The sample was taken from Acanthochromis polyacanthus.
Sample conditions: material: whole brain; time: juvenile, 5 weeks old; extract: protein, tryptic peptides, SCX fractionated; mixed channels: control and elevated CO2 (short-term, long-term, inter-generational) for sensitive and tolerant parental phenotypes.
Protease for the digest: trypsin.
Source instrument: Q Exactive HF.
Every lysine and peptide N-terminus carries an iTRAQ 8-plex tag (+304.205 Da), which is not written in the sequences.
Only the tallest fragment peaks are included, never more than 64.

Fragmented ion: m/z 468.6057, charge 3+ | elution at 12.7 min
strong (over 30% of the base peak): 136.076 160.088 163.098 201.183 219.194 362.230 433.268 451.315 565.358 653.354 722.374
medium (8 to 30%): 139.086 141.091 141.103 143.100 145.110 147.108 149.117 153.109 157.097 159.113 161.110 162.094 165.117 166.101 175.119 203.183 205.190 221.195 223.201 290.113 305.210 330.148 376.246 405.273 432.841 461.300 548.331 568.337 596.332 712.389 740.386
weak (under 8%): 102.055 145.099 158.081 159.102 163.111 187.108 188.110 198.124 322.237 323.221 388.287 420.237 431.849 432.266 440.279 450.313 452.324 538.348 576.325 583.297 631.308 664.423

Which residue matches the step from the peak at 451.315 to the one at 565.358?
The interval measures 114.043 and matches asparagine (N), residue mass 114.043.

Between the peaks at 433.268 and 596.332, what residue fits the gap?
The gap comes to 163.064. The residue that fits is tyrosine (Y), residue mass 163.063.

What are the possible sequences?
GAYGSVNK (very strong)

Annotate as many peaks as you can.
mz,ion
136.076,imm. Y
433.268,b2
565.358,y2
451.315,y1
722.374,b5-H2O
362.230,b1
653.354,b4
740.386,b5
305.210,intact tag
596.332,b3
405.273,a2
548.331,y2-NH3
568.337,a3
159.113,int. SV-CO
712.389,a5
187.108,int. SV
664.423,y3

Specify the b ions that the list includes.
b1, b2, b3, b4 and b5.

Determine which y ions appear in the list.
y1, y2 and y3.

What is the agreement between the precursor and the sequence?
Against the calculated m/z of 468.6083, the error is -5.5 ppm.